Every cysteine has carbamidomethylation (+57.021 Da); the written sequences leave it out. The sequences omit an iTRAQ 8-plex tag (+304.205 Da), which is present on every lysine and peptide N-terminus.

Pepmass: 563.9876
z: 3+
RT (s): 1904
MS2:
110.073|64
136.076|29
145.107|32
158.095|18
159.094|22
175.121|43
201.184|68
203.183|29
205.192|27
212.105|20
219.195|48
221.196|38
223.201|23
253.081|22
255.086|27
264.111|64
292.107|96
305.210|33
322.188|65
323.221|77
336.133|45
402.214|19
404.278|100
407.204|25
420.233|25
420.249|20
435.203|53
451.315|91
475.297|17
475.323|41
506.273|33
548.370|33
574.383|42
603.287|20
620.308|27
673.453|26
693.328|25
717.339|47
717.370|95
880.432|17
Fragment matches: immonium H = 110.073, y(1)-NH3 = 158.095, y(1) = 175.121, intact tag = 305.210, y(2) = 322.188, b(1) = 404.278, b(2) = 475.323, b(3) = 574.383, b(4) = 673.453
Candidates, best first:
* VAVVHTLQTDFR, probability 99%
Modified residues: only the fixed ones; Precursor error: -6.3 ppm; Backbone bonds with an ion: 6 of 11; From protein: B30.2/SPRY domain-containing protein (SPRYD4, A0ABI7XBX6); Position in protein: 170-181; Species: Felis catus; Precursor neutral mass: 1688.941 Da; Residues the ladder does not order: H5-D10

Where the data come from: Sample from Felis catus. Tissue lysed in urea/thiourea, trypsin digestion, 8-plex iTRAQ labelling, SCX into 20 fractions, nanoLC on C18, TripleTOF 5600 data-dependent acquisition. The sample: time: 7 days post-infection. Protease used: trypsin. Instrument | TripleTOF 5600.